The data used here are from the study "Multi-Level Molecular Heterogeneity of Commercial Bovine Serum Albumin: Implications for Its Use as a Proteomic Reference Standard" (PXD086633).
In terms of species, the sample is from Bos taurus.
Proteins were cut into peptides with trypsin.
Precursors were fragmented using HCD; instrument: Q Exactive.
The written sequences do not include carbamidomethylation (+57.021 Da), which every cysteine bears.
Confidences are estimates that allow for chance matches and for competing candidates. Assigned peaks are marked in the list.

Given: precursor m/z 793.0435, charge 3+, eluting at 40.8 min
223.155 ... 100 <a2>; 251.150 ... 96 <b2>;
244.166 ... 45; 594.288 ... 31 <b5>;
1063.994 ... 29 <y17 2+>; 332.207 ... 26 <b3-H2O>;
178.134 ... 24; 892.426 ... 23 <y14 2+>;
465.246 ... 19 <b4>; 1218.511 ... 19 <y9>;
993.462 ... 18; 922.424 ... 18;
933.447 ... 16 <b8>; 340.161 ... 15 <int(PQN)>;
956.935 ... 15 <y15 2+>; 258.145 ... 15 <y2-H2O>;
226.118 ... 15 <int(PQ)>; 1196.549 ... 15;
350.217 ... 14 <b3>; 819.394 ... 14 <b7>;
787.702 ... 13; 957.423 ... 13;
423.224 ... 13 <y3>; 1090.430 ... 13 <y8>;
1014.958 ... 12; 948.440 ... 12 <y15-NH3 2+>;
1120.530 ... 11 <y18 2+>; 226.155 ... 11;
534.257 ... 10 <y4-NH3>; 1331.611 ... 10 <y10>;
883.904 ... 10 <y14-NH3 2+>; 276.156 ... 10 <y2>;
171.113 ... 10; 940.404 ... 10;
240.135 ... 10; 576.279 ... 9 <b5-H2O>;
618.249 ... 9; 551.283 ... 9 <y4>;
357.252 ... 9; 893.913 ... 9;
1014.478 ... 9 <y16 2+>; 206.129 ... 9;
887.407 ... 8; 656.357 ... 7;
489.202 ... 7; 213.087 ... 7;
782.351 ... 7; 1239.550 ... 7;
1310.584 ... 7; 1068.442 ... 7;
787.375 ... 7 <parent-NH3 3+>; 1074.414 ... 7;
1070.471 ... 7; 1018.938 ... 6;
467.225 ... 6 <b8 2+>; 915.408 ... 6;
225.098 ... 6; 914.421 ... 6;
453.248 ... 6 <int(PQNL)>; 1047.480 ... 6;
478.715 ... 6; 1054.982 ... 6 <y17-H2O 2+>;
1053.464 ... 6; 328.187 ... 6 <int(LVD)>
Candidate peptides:
#1 HLVDEPQNLIKQNCDQFEK plus a sodium ion in place of a proton (+21.982 Da), site not determined: 0.90
Protein: Albumin (ALB, P02769)
Taxon: Bos taurus
Observed mass: 2376.109 Da